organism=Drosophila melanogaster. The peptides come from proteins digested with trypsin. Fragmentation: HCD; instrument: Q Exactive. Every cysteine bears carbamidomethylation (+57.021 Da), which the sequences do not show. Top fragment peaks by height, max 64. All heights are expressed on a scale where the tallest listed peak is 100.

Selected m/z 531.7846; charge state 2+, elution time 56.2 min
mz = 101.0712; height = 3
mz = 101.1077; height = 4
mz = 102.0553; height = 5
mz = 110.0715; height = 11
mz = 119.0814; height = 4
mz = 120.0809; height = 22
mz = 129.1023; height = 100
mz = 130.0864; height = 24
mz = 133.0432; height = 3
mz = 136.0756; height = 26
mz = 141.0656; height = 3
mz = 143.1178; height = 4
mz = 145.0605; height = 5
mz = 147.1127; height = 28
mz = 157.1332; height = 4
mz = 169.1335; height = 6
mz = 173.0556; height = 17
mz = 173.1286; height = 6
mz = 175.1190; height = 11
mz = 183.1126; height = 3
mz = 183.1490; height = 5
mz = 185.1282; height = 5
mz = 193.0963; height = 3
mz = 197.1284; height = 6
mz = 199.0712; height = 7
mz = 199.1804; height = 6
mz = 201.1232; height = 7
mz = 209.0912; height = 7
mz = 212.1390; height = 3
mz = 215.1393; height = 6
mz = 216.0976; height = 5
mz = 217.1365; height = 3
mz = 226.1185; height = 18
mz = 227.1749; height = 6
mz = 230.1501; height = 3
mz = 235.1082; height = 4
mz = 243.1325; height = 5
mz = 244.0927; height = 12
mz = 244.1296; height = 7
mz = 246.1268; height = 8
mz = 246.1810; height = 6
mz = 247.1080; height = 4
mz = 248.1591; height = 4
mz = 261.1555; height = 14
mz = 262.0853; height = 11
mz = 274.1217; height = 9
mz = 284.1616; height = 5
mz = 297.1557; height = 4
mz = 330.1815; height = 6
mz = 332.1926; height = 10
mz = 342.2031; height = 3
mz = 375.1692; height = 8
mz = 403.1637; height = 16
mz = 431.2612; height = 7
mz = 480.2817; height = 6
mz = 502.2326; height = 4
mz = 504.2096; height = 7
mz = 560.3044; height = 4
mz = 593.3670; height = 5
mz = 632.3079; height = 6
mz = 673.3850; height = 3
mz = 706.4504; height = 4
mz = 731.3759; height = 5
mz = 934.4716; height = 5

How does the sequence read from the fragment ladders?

In neutral form, the 2+ precursor at m/z 531.7846 has a mass of 1061.555 Da.

y-ion ladder, read starting at the C-terminus, from H2O plus a proton (19.018):
y1 147.1127: +128.0949 = K
y2 261.1555: +114.0428 = N
y3 332.1926: +71.0371 = A
y4 431.2612: +99.0686 = V
y5 560.3044: +129.0432 = E
y6 673.3850: +113.0806 = L/I
y8 934.4716: +261.0866 = tentatively C(+57.02) + T, or M(+15.99) + N, order unknown
Last y ion to whole peptide (MH+): 128.09 = K

b ladder, read from the N-terminal end, beginning with a proton (1.007):
b2 230.1501: +229.1428 = tentatively K + T, order unknown
b(n) 632.3079: +402.1578 = a stretch of undetermined residues
b(n) 731.3759: +99.0680 = V
Last b ion to whole peptide (MH+, less water): 313.18 = a stretch of undetermined residues

Joining the ladders at b 230.1501 and y 934.4716: 101.05 = T
Joining the ladders at b 230.1501 and y 673.3850: 160.03 = C(+57.02)

KTCLEVANK is the matched peptide, and its calculated mass is 1061.554 Da. The steps do not tell L from I, so the letters chosen there are not shown by the ladders.

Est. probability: 99%
Peak identities:
129.10 y1-H2O+
147.11 y1+
130.09 y1-NH3+
403.16 internal CLE
261.16 y2+
332.19 y3+
375.17 internal TCL
431.26 y4+
504.21 internal TCLE
244.13 y2-NH3+
632.31 b5+
243.13 b4-H2O++
731.38 b6+
102.06 immonium E
934.47 y8+
502.23 internal CLEV
560.30 y5+
101.11 a1+
673.39 y6+
133.04 immonium C(cam)
212.14 b2-H2O+
230.15 b2+
342.20 internal LEV